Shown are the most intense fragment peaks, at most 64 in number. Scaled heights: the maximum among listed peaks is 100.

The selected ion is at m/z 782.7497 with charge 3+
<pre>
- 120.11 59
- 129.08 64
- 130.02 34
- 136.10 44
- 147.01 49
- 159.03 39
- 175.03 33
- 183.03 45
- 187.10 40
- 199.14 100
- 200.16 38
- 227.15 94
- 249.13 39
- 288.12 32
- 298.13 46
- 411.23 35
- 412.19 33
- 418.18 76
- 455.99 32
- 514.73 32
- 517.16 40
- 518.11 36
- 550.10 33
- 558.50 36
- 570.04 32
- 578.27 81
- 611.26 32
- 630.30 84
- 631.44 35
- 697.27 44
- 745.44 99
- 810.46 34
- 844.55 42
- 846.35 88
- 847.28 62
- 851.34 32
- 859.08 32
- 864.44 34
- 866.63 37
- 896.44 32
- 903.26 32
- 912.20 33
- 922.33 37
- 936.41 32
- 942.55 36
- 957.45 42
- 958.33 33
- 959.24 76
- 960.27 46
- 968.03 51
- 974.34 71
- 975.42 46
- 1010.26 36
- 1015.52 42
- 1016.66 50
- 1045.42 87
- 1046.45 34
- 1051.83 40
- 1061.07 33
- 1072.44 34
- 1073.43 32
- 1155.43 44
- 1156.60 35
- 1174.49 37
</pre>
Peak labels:
| m/z | ion |
|---|---|
| 147.01 | y1 |
| 418.18 | y4 |
| 517.16 | y5 |
| 630.30 | y6 |
| 745.44 | y7 |
| 846.35 | y8 |
| 974.34 | y9 |
| 1045.42 | y10 |
| 227.15 | b2 |
| 697.27 | b6 |
| 959.24 | b8 |
| 1072.44 | b9 |
| 859.08 | b15^2+ |
| 199.14 | a2 |
| 120.11 | immonium F |
| 631.44 | y6 M+1 |
| 847.28 | y8 M+1 |
| 960.27 | b8 M+1 |
| 975.42 | y9 M+1 |
| 1046.45 | y10 M+1 |
Likeliest peptide: ILDAFHFDLTQAQTDLVSLAK
Estimated confidence: 98%
Other candidates: n/a
Chemical formula: C107H168N26O33; Theoretical neutral mass: 2345.2267 Da; Error: +0.2 ppm; Share of listed intensity explained: 43%; Bonds covered: 12 of 20; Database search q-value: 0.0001; From protein: Uncharacterized protein (Dmel\CG4554, Q9W246); Location: 1597-1617; Protein's organism: Drosophila melanogaster; Observed mass: 2345.227 Da; Residues whose order the peaks leave open: D3-H6, F7-D8, T10-Q11, S18-A20

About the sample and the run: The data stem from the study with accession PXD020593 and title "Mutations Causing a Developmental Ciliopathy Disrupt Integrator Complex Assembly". The study covers Drosophila melanogaster and Homo sapiens. Nuclear extracts, anti-FLAG agarose immunoprecipitation, S-Trap digestion with trypsin; nanoLC-MS/MS on C18 PepMap column, Orbitrap Fusion, positive mode top-speed DDA with ion-trap CID MS/MS, label free. Conditions of this sample: strain: S2. enzyme=trypsin. Acquired on Orbitrap Fusion. The fragment scans are low resolution (about ±0.5 m/z).